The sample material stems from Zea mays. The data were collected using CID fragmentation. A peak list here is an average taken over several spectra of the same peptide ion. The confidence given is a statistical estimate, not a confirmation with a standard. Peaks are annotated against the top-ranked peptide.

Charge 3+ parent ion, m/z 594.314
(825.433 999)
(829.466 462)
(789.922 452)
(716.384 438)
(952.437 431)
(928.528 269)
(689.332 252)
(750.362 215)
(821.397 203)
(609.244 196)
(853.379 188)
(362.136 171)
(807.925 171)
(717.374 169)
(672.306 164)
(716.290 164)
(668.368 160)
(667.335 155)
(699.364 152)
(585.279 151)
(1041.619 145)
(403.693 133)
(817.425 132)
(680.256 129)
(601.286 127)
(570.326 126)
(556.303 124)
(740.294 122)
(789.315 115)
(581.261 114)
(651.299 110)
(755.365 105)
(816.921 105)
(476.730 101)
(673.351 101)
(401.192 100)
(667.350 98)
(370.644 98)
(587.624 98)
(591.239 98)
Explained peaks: y_6 at 716.384, y_7 at 829.466, y_8 at 928.528, y_9 at 1041.619, y_14 2+ at 789.922, y_15 2+ at 825.433, b_7 at 740.294, b_7 2+ at 370.644, b_8 at 853.379, b_9 at 952.437, b_9 2+ at 476.730, y_6-NH3 at 699.364, y_15-NH3 2+ at 816.921, y_15-NH3 2+ iso1 at 817.425
Ranking:
* MAEEAHALVIDQVVQK 90%
Elemental formula: C77H129N21O25S
Calculated monoisotopic mass: 1779.9189 Da
Matched intensity: 52%